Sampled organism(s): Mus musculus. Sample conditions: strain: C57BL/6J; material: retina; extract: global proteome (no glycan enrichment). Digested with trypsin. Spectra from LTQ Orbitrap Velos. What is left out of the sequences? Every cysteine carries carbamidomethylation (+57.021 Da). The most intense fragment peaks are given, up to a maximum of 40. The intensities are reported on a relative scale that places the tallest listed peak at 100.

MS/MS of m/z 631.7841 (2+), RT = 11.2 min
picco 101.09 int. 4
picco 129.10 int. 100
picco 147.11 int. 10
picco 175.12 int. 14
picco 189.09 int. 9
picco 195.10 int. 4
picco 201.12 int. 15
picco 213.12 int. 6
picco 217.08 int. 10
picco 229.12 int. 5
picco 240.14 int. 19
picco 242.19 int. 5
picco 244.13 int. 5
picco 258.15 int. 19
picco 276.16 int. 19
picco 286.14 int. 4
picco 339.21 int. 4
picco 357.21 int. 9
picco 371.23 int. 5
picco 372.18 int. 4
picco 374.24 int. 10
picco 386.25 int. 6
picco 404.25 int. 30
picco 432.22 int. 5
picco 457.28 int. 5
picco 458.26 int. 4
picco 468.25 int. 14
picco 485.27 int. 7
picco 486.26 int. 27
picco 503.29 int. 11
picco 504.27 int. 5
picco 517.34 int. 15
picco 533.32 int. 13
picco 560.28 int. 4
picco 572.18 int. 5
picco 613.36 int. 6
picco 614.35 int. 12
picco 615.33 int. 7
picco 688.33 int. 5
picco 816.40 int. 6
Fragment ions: 175.12 (y_1 +R); 432.22 (y_3 +QE); 560.28 (y_4 +Q); 816.40 (y_6 +QQ); 217.08 (b_2 +SE); 189.09 (a_2)
Possible peptides:
#1 SETEQQQQER, probability 0.90
Modified residues: none
Formula: C48H79N17O23
Calculated mass: 1261.5535 Da
Precursor mass error: +0.1 ppm
Explained intensity: 10%
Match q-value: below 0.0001
Residues the ladder does not order: S1-E2, T3-E4, Q8-E9